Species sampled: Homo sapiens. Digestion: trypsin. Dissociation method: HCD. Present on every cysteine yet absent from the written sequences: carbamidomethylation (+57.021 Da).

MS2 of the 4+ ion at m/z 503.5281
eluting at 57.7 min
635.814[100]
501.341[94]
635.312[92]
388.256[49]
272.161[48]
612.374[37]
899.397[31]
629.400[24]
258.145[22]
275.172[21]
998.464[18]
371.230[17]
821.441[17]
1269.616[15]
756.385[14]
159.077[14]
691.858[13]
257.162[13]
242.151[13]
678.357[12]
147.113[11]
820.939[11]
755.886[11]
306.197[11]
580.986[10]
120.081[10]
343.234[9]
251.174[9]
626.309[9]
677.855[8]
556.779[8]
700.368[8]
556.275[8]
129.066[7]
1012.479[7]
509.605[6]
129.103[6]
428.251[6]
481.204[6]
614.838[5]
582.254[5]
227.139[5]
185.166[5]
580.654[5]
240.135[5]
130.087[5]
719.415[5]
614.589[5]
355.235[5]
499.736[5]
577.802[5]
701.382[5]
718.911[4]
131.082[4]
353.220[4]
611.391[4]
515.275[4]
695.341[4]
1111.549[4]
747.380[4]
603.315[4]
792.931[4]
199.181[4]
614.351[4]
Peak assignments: y1 +K at 147.113 | y2 +Q at 275.172 | y3 +I at 388.256 | y4 +L at 501.341 | y4 2+ at 251.174 | y5 +Q at 629.400 | y12 2+ at 718.911 | y14 2+ +GM[Oxidation] at 820.939 | y15 3+ +V at 580.654 | b2 +TG at 159.077 | b3 +L at 272.161 | b4 +V at 371.230 | b5 +G at 428.251 | b11 2+ at 577.802 | b12 +D at 1269.616 | b12 2+ at 635.312 | b13 2+ +L at 691.858 | b14 2+ +Q at 755.886 | y1-H2O at 129.103 | y1-NH3 at 130.087 | y2-H2O at 257.162 | y2-NH3 at 258.145 | y5-NH3 at 612.374 | b4-H2O at 353.220 | b12-H2O 2+ at 626.309 | a2 at 131.082 | a4 at 343.234 | LQ internal at 242.151 | LQL internal at 355.235 | HLDD internal at 481.204 | y15 3+ 13C at 580.986 | b12 2+ 13C at 635.814 | y12 2+ 13C at 719.415 | b14 2+ 13C at 756.385 | y14 2+ 13C at 821.441
Sequence: TGLVGM[Oxidation]LTHLDDLQLIQK 0.99
Formula: C88H151N23O28S | Precursor mass error: +0.7 ppm | Intensity explained: 78% | Bonds covered: 12 of 17 | Taxon: Homo sapiens | Neutral mass: 2010.083 Da | Order not shown by the fragments: T1-G2, L7-D11